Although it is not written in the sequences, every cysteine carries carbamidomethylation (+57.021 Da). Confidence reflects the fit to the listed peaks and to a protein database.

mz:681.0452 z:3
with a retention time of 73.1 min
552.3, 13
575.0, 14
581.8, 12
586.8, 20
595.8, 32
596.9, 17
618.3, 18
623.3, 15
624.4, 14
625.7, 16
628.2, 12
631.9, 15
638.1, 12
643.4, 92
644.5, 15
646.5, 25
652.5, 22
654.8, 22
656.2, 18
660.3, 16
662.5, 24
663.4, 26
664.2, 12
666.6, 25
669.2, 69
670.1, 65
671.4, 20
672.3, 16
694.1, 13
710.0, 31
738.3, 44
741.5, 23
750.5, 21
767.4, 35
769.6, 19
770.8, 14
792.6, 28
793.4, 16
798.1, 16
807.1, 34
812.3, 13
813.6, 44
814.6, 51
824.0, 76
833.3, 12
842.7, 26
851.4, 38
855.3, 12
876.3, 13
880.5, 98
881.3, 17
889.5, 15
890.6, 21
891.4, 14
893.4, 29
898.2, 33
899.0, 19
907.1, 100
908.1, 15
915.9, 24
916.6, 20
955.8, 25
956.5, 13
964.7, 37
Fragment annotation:
- y5, 623.3
- y6 +D, 738.3
- y7 +I, 851.4
- y10++ +PTV, 575.0
- y12++ +HT, 694.1
- y13++ +L, 750.5
- y14++ +I, 807.1
- y15++ +A, 842.7
- y16++ +E, 907.1
- y17++ +D, 964.7
- b8, 893.4
- b11++ +PTV, 595.8
- b12++ +I, 652.5
- b13++ +D, 710.0
- y17+++ or b12-H2O++, 643.4
Call: IDEAILHTPTVIDLYSIK
Match confidence: very strong, 99%
Chemical formula: C94H153N21O29; Error: -0.3 ppm; Matched intensity: 32%; Cleavages seen: 10 of 17; Precursor neutral mass: 2040.114 Da; Order taken from the database: H7-T8, P9-V11, L14-K18

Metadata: Proteolysis was carried out with trypsin. Fragmentation was done with CID. Fragment masses are of low resolution, good to about 0.5 m/z.